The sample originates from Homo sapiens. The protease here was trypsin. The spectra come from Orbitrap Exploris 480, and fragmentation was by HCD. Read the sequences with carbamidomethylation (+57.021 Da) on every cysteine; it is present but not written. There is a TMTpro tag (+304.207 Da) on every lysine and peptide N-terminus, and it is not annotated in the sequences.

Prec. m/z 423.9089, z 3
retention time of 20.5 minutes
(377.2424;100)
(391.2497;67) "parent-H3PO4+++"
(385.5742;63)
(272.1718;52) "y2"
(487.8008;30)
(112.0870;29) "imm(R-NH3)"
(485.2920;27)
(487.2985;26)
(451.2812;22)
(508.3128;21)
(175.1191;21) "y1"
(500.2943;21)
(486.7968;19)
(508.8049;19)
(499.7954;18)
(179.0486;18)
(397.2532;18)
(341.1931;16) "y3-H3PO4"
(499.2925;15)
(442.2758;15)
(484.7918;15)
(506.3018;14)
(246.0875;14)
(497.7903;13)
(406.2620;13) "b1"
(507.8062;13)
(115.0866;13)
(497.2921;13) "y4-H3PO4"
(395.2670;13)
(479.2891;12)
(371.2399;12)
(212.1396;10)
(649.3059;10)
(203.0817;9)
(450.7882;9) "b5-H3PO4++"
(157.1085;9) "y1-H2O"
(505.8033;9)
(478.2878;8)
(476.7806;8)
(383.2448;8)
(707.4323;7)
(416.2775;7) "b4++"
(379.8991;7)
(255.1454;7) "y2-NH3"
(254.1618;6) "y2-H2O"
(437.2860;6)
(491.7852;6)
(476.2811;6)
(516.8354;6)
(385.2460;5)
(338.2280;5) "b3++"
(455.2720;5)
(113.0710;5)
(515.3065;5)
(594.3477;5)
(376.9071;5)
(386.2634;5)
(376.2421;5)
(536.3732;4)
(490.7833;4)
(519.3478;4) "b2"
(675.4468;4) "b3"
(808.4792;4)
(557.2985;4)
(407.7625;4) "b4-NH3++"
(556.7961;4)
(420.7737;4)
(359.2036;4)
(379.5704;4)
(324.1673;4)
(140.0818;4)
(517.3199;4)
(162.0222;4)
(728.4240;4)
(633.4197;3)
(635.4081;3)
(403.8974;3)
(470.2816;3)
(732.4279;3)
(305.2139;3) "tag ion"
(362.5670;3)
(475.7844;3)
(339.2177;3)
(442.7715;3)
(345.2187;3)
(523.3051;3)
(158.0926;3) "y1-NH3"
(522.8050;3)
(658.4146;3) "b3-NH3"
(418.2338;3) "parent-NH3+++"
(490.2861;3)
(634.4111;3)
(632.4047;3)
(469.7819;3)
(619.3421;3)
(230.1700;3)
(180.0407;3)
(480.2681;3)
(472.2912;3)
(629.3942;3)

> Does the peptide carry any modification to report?
Yes. The peptide carries the following: phosphorylation on S5.

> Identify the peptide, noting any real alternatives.
TLRRS[Phospho]PR (very strong, 99%)